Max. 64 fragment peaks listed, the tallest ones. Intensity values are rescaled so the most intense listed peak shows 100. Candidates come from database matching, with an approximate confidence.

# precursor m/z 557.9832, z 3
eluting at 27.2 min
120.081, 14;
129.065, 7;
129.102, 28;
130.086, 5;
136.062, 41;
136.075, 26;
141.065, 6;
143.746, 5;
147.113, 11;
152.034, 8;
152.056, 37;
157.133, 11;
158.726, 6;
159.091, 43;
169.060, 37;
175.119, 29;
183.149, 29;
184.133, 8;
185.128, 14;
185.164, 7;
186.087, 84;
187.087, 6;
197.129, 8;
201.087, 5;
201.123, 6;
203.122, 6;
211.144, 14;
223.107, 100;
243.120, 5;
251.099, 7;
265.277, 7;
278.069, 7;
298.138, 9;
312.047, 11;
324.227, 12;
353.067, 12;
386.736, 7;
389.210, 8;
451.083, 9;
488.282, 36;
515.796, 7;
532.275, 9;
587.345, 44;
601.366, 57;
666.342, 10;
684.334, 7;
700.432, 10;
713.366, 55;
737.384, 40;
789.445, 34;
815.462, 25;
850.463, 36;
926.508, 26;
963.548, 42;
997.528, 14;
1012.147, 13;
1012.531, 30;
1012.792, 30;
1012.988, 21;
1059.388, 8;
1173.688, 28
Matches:
* GQLAEPILLADEFKK - very high, 99%
Modified residues: none
Formula: C77H126N18O23
Precursor error: +2.1 ppm
Intensity explained: 32%
Observed mass: 1670.928 Da
Order not fixed by the main ion series: G1-Q2, L3-E5, P6-I7, D11-K14
Explained peaks: imm F (120.081) | y1-H2O (129.102) | y1-NH3 (130.086) | y1 (147.113) | b2-NH3 (169.060) | b2 (186.087) | internal AEP (298.138) | internal PIL (324.227) | y10 2+ (587.345) | y5 (666.342) | y6 (737.384) | y7 (850.463) | y8 (963.548) | y10 (1173.688)

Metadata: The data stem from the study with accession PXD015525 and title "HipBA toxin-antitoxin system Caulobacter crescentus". The sample was obtained from Caulobacter vibrioides NA1000. Conditions of this sample: strain: NA1000; material: cells; genotype: wild type; time: exponential phase; medium: PYE; extract: SCX fraction, IMAC phosphopeptide enrichment. Enzyme: trypsin. The fragmentation method was HCD, and the measurements were made on Q Exactive.